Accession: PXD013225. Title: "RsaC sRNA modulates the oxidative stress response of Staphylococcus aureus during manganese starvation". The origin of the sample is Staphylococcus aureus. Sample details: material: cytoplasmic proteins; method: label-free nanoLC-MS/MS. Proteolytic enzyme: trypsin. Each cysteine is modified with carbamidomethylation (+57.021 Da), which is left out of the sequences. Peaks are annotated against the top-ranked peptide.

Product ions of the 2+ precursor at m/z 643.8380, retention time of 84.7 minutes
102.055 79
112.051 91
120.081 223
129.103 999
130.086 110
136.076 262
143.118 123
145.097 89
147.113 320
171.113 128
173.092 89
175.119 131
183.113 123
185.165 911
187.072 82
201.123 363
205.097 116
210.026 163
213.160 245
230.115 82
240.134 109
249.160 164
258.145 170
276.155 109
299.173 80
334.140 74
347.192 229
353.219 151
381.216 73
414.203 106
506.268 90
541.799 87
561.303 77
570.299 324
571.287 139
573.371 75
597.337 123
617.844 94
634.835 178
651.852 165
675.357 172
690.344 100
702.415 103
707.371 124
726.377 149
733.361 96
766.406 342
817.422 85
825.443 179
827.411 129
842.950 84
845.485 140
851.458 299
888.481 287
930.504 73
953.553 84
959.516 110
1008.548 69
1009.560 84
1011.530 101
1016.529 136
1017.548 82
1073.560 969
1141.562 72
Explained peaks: imm(E) = 102.055, imm(F) = 120.081, y1-18 = 129.103, y1-17 = 130.086, y1 = 147.113, b2 = 205.097, y2-18 = 258.145, y2 = 276.155, y5^2 = 299.173, b3 = 334.140, y3 = 347.192, b7^2 = 414.203, b9^2 = 506.268, y9^2 = 541.799, b5 = 561.303, y10^2 = 570.299, y5 = 597.337, parent-18^2 = 634.835, b6 = 690.344, y6 = 726.377, y7 = 825.443, b7 = 827.411, y8 = 953.553, b9 = 1011.530
Best candidate: FGEKVEHIAEK [99%]
Modified residues: none; Error: -4.0 ppm; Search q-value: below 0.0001; Observed mass: 1285.661 Da